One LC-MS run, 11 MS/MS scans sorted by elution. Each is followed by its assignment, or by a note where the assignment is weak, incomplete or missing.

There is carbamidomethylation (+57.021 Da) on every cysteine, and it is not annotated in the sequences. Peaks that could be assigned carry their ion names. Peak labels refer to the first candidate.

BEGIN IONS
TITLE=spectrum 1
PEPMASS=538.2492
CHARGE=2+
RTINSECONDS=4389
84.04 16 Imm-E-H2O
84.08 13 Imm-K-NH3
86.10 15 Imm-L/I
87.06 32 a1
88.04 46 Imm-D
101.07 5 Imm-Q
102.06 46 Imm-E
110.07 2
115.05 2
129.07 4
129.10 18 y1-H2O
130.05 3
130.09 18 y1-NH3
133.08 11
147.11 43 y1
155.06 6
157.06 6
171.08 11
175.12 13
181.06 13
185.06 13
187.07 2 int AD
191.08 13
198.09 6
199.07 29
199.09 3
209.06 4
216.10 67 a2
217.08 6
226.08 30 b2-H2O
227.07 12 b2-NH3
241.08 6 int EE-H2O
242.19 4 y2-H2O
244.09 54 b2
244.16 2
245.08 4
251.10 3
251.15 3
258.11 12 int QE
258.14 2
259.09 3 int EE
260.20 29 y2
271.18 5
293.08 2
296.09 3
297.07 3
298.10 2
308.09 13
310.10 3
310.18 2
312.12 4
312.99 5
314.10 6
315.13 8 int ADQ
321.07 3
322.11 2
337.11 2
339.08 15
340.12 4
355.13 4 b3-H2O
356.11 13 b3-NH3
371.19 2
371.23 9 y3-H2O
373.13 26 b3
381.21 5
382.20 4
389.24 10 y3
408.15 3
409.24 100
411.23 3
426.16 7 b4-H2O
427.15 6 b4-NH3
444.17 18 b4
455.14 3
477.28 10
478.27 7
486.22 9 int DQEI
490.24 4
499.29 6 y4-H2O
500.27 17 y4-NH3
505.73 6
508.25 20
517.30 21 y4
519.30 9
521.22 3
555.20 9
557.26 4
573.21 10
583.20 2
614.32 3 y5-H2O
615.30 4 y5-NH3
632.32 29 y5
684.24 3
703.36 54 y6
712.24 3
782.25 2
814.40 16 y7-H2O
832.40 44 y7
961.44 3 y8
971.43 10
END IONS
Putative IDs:
1. NEEADQEIK | firm
Formula: C43H70N12O20; Theoretical neutral mass: 1074.4829 Da; Source protein: Neuromodulin (gap43, A0A8M1P7P8); Residues: 14-22

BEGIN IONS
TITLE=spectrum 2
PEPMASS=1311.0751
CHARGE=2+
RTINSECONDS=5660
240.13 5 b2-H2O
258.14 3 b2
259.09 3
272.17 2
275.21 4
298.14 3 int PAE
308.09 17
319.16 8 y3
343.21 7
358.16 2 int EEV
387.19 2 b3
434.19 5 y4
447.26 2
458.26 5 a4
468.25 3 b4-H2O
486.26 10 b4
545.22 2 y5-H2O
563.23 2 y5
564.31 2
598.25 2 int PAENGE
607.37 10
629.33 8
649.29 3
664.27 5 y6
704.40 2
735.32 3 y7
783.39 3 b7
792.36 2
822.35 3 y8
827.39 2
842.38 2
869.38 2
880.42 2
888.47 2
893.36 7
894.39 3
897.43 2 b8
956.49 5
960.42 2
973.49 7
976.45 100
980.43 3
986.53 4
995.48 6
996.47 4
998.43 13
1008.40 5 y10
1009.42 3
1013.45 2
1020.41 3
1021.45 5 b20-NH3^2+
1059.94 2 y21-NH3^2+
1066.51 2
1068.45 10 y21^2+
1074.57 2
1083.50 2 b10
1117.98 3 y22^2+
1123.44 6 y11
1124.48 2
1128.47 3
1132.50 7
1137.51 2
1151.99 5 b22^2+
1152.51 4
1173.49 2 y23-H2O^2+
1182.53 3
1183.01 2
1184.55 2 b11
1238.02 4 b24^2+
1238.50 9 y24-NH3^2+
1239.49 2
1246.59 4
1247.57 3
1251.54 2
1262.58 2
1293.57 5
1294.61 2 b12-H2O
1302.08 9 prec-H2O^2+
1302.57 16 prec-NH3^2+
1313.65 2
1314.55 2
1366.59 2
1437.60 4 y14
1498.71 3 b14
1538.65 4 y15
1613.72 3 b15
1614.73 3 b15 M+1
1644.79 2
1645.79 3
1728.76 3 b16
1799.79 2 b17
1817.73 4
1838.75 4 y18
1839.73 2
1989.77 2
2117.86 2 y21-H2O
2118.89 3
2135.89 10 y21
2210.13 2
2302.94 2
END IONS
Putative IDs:
1. KEEVPAENGETKADDDASATEDGDK | firm
Formula: C104H165N29O50; Theoretical neutral mass: 2620.1260 Da; Source protein: Non-histone chromosomal protein HMG-like (hmgn1b, A0A0R4IBX9); Residues: 58-82

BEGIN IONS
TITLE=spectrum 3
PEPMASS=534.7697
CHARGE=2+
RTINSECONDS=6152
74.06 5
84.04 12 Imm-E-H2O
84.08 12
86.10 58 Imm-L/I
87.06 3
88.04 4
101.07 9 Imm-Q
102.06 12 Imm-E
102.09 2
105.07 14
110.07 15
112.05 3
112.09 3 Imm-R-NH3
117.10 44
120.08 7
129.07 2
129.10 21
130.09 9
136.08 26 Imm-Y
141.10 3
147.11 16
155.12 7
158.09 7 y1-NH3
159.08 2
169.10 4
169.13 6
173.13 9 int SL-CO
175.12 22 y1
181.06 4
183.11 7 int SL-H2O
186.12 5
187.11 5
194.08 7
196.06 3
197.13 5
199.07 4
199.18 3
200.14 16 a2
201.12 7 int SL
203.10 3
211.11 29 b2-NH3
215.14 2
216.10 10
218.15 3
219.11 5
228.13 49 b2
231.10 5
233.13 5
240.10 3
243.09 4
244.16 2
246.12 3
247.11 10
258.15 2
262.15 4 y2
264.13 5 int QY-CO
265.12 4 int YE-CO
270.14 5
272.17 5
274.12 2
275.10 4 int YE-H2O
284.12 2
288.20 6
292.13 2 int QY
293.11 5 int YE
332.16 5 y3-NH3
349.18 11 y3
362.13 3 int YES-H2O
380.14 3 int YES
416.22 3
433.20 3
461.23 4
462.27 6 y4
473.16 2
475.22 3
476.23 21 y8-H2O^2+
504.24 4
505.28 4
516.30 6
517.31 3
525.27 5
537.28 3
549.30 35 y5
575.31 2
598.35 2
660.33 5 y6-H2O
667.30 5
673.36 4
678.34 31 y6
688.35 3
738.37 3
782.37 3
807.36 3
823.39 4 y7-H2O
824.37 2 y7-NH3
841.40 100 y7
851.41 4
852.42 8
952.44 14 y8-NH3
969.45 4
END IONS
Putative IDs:
1. VQYESLSSR | firm
Formula: C45H73N13O17; Theoretical neutral mass: 1067.5247 Da; Source protein: Uncharacterized protein LOC321113 (neff1, Q7SZP4); Residues: 269-277

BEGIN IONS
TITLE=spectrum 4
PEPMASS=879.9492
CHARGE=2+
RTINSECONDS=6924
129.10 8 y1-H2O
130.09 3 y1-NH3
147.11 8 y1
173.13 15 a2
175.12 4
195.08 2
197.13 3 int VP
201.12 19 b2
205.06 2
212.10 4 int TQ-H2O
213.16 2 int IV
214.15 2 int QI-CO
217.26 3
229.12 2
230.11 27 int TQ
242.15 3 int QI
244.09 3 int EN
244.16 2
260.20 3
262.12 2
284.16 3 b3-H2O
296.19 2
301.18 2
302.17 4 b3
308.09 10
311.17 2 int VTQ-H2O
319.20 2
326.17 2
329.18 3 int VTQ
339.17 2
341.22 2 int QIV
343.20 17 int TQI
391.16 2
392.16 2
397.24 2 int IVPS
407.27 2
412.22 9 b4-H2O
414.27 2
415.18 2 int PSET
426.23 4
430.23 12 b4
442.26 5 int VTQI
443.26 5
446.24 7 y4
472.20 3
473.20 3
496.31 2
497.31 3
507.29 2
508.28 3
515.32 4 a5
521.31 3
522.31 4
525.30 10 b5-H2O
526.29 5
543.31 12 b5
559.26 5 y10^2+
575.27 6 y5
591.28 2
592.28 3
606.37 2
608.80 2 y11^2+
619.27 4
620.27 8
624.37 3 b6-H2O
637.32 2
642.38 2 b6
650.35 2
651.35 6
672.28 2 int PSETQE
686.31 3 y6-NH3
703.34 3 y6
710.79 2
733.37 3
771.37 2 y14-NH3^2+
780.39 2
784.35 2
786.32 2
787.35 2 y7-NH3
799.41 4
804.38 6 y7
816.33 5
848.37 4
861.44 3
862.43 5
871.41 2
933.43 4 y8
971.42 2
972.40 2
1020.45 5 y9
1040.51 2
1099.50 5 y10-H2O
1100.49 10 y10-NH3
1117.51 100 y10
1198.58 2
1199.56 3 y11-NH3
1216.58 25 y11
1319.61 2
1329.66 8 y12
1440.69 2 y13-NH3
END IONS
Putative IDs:
1. TVTQIVPSETQENGQK | firm
Formula: C73H123N21O29; Theoretical neutral mass: 1757.8796 Da; Source protein: Uncharacterized protein acin1a isoform X1 (acin1a, A0A8M2BIJ9); Residues: 1485-1500

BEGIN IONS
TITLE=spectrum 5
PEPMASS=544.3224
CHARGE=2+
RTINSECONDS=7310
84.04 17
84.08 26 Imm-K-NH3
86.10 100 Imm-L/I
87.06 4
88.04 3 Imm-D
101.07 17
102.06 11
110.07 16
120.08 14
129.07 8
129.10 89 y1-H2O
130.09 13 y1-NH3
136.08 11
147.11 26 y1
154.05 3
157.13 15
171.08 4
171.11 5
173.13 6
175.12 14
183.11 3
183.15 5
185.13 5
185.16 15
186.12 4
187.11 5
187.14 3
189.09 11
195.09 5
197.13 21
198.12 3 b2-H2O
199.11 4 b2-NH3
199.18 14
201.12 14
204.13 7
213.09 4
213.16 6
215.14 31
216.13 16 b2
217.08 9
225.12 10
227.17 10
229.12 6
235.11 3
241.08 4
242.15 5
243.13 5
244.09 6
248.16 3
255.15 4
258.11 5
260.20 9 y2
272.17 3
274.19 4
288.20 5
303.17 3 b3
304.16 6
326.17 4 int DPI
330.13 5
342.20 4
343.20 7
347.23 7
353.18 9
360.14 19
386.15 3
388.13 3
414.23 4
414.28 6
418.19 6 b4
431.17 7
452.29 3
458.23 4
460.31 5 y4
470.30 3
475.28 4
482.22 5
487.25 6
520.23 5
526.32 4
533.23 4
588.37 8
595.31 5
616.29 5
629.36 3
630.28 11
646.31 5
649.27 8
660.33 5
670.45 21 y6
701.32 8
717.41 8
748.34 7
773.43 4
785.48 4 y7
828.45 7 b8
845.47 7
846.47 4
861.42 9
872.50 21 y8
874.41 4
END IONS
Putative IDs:
1. SKSDPISLLK | firm
Formula: C48H86N12O16; Theoretical neutral mass: 1086.6285 Da; Source protein: Pyruvate dehydrogenase E1 subunit alpha 1a isoform X1 (pdha1a, A0AC58JI97); Residues: 526-535

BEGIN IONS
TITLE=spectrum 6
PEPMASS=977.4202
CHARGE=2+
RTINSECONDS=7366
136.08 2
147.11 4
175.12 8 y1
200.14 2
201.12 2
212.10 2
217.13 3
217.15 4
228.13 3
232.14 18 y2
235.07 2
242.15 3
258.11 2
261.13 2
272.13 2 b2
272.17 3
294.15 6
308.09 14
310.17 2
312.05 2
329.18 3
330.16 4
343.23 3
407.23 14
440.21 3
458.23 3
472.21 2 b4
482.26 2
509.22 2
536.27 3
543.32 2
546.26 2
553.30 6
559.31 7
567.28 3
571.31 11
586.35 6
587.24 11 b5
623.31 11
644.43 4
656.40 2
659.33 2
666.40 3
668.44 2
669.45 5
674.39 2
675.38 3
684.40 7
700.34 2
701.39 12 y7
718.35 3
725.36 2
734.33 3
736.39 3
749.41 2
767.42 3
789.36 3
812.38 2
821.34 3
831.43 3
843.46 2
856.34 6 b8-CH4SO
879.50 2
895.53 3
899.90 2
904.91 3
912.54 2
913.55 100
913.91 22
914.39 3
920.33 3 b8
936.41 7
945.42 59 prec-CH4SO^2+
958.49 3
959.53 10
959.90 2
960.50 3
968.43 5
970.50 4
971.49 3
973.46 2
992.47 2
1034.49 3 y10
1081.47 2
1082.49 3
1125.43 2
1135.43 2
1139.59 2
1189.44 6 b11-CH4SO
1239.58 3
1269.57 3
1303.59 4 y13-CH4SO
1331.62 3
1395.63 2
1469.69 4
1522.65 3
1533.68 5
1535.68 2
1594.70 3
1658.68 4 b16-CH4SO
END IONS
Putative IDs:
1. RDAEDAM[Oxidation]DAM[Oxidation]DGALLDGR | tentative
2. RDAEDAM[Oxidation]DAM[Oxidation]DGAILDGR | tentative
The I/L forms fit the peaks equally well.

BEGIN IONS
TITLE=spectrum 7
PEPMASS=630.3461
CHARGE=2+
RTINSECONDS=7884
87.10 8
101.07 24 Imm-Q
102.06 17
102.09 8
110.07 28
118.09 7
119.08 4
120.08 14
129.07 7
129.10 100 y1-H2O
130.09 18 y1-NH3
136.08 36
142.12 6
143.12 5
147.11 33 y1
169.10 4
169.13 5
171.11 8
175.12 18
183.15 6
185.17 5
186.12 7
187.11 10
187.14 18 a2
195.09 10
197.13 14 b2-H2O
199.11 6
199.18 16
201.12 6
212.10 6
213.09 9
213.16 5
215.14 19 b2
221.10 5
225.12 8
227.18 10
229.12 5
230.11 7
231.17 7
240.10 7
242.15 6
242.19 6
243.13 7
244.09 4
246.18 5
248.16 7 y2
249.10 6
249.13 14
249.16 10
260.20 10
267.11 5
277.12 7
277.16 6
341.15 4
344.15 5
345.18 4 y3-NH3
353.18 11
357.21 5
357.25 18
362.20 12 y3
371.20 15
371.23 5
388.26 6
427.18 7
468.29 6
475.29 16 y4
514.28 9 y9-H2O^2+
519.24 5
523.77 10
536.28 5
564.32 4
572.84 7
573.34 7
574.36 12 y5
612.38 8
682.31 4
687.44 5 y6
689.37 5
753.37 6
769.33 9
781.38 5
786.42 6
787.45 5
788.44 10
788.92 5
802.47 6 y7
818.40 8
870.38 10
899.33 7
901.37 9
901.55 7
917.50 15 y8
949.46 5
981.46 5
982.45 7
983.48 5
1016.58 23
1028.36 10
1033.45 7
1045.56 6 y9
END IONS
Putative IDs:
1. LTQDDIVLNTK | firm
Formula: C54H94N14O20; Theoretical neutral mass: 1258.6769 Da; Source protein: Kinesin light chain 2 isoform X1 (klc2, A0AC58FZH5); Residues: 15-25
Probable co-eluting peptide: EFLTSYDQEK (2+, m/z 630.29): b2 277.12, y4 519.24, y5 682.31, y7 870.38, y8 983.48

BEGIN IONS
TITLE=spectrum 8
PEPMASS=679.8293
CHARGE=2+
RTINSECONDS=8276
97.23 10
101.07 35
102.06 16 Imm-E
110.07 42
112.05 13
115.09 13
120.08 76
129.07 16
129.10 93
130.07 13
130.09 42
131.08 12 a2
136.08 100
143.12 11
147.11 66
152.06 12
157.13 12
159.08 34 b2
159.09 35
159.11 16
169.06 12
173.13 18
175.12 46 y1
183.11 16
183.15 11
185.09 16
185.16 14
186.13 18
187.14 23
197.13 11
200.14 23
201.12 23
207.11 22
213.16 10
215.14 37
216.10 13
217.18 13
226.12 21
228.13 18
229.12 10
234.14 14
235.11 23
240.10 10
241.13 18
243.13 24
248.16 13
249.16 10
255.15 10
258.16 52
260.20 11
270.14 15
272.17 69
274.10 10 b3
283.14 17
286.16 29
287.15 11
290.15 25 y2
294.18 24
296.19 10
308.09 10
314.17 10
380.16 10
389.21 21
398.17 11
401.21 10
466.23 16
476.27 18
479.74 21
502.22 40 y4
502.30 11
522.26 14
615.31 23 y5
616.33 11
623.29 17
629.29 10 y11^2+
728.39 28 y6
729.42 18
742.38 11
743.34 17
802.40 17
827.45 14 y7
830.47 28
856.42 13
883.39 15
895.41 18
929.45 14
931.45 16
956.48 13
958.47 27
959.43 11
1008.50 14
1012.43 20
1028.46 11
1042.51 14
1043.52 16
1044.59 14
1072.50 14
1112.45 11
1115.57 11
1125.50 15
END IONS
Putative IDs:
1. TGDEEVLIPDDR | good
Formula: C56H91N15O24; Theoretical neutral mass: 1357.6361 Da; Source protein: START domain-containing protein 10 (stard10, Q6P0C0); Residues: 5-16

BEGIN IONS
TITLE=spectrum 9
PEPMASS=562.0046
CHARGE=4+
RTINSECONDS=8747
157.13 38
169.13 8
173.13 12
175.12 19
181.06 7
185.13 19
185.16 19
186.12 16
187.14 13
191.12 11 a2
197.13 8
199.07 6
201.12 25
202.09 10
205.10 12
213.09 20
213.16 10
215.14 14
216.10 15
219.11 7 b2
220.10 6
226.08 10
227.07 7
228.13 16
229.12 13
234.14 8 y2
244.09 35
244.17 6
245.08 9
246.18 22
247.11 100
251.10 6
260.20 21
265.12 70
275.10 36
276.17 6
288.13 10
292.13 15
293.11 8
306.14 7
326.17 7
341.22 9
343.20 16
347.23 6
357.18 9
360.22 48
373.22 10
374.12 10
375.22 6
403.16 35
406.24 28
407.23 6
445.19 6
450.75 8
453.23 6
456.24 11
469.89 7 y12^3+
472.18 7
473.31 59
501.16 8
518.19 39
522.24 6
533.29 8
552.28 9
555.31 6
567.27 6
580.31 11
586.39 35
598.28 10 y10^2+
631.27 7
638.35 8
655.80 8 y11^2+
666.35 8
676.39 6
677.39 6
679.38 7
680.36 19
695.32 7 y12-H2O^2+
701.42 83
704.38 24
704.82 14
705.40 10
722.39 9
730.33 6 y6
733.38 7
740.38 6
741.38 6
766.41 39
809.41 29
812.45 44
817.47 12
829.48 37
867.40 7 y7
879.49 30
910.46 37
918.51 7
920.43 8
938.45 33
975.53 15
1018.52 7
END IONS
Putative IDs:
1. FAVDEEFPDLSQHNNHMSK | good
Formula: C97H141N27O33S; Theoretical neutral mass: 2243.9906 Da; Source protein: creatine kinase (ckmb, A8E5L0); Residues: 13-31
Probable co-eluting peptide: EYQDLLNVK (2+, m/z 561.30): y2 246.18, b2 293.11, y3 360.22, y4 473.31, y5 586.39, y6 701.42, y7 829.48

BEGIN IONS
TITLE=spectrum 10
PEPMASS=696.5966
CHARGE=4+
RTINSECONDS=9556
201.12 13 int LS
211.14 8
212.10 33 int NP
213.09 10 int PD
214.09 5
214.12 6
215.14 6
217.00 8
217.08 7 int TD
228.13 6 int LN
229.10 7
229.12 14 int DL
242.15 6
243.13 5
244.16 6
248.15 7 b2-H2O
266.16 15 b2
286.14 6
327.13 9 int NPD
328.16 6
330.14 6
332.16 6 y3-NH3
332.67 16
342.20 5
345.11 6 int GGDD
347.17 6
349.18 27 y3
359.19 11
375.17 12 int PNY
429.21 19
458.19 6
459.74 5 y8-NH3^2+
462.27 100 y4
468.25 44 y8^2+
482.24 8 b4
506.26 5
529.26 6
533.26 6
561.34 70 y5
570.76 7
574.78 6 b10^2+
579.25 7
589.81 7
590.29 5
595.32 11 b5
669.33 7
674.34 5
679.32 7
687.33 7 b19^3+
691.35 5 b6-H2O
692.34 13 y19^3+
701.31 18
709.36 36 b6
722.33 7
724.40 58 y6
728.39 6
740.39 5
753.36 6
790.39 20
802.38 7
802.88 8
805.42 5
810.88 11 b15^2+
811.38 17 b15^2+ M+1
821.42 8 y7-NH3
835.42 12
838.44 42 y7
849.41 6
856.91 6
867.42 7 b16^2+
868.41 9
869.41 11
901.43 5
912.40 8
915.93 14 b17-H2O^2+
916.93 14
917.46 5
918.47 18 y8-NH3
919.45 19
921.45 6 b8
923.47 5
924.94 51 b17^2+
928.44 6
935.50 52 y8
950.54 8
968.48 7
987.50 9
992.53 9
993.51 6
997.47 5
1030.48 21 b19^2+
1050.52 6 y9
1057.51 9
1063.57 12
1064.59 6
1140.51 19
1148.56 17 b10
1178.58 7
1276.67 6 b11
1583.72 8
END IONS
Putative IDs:
1. HKTDLNPDNLKGGDDLDPNYVLSSR | firm
Formula: C118H187N35O43; Theoretical neutral mass: 2782.3522 Da; Source protein: creatine kinase (ckbb, Q8AY63); Residues: 106-130

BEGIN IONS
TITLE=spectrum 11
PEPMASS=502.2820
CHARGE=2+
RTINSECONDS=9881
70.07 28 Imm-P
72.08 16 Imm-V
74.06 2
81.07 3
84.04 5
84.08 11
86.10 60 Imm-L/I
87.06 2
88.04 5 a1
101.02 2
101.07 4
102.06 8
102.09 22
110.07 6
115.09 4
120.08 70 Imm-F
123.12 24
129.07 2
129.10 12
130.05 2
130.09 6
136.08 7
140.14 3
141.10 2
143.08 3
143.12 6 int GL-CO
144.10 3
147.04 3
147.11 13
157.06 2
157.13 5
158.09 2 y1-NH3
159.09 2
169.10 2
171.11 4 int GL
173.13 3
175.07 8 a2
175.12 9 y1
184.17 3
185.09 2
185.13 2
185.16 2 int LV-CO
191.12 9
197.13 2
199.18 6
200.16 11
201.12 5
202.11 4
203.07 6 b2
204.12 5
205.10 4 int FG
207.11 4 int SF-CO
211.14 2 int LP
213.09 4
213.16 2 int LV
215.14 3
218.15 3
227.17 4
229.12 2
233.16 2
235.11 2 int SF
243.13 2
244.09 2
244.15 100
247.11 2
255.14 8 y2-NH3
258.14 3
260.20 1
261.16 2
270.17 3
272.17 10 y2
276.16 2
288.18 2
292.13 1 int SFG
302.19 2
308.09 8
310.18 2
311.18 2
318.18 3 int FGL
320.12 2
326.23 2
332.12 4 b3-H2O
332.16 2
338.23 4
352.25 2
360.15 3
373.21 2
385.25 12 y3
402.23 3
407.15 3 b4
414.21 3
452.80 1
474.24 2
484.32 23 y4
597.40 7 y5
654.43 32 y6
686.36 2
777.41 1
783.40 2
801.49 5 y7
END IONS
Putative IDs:
1. DSFGLVLPR | firm
Formula: C46H74N12O13; Theoretical neutral mass: 1002.5498 Da; Source protein: Pre-rRNA-processing protein TSR1 homolog (tsr1, E7FCX4); Residues: 131-139

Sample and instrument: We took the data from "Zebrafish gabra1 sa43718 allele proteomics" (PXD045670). Species sampled: Danio rerio. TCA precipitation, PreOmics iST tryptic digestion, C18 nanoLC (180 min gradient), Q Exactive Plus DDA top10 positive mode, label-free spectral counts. Sample conditions: material: whole brain homogenate. The proteins had been digested by trypsin.